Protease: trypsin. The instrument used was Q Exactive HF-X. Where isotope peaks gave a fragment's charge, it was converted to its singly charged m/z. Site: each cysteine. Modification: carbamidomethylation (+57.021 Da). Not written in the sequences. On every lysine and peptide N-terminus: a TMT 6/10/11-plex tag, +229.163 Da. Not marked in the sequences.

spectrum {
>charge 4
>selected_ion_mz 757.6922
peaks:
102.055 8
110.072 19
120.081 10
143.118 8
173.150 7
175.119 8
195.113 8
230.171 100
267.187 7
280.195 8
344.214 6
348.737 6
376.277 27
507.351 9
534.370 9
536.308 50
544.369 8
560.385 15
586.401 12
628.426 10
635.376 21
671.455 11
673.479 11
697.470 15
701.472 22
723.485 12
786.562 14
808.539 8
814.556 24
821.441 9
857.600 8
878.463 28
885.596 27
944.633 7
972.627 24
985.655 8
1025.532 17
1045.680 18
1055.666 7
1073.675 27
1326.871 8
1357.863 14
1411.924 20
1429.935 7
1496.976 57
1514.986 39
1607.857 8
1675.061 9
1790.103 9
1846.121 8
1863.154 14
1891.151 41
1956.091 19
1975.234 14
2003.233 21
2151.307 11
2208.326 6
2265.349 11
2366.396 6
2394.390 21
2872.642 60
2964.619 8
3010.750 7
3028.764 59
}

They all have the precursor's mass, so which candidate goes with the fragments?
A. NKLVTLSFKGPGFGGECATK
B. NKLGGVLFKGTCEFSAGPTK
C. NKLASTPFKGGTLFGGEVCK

C.

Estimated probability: 0.99
Explained peaks: 376.277 [y1], 536.308 [y2], 635.376 [y3], 821.441 [y5], 878.463 [y6], 1025.532 [y7], 344.214 [b1], 701.472 [b2], 814.556 [b3], 885.596 [b4], 972.627 [b5], 1073.675 [b6], 1675.061 [b9], 2003.233 [b13], 1055.666 [b6-H2O], 673.479 [a2], 786.562 [a3], 857.600 [a4], 944.633 [a5], 1045.680 [a6], 1975.234 [a13], 102.055 [immonium E], 120.081 [immonium F], 230.171 [tag ion]